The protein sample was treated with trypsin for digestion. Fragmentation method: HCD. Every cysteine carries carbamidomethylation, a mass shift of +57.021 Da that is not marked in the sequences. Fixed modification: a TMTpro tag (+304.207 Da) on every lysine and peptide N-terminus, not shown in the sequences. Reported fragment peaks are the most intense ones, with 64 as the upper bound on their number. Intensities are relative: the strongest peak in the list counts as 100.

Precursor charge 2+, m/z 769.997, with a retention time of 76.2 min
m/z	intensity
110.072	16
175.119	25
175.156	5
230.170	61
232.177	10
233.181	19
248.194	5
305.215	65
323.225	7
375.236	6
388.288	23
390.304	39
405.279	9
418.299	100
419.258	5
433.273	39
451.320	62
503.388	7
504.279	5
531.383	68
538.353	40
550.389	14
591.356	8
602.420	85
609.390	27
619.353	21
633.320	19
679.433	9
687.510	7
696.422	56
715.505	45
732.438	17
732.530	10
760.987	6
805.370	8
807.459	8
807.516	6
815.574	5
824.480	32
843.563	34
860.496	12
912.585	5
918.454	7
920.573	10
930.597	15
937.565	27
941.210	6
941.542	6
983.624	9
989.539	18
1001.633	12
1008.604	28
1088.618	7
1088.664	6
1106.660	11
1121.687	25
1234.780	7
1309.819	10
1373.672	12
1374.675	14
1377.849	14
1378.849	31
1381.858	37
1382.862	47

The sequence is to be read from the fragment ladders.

Precursor m/z 769.997 at 2+ works out to 1537.979 Da neutral mass.

y-ion series, C-terminus onward, starting at 19.018 (water plus a proton):
y1 451.320: +432.302 = K(+304.21)
y2 538.353: +87.033 = S
y3 609.390: +71.037 = A
y4 696.422: +87.032 = S
y5 824.480: +128.058 = Q
y6 937.565: +113.085 = L/I
y7 1008.604: +71.039 = A
y8 1121.687: +113.083 = L/I
MH+ - last y ion: 417.30 = L/I with the terminal +304.21

From a start of one proton (1.007), the b ions read from the N-terminal end:
b1 418.299: +417.292 = L/I with the terminal +304.21
b2 531.383: +113.084 = L/I
b3 602.420: +71.037 = A
b4 715.505: +113.085 = L/I
b5 843.563: +128.058 = Q
b6 930.597: +87.034 = S
b7 1001.633: +71.036 = A
b8 1088.664: +87.031 = S
Mass difference, last b ion to MH+ minus H2O: 432.31 = K(+304.21)

The matched peptide reads LLALQSASK and has a calculated mass of 1537.969 Da. Note that the steps do not separate L from I.

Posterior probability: 99%
Ion assignments:
451.320: y1
538.353: y2
609.390: y3
696.422: y4
824.480: y5
937.565: y6
1008.604: y7
1121.687: y8
418.299: b1
531.383: b2
602.420: b3
715.505: b4
843.563: b5
930.597: b6
1001.633: b7
1088.664: b8
807.459: y5-NH3
912.585: b6-H2O
983.624: b7-H2O
390.304: a1
503.388: a2
687.510: a4
815.574: a5
760.987: prec-H2O++
305.215: whole tag
Probably co-isolated: QWLQEVK, charge 2, m/z 769.96; its peaks: y2 550.389, b2 619.353, y3 679.433, b3 732.438, b4 860.496, y5 920.573, b5 989.539, y6 1106.660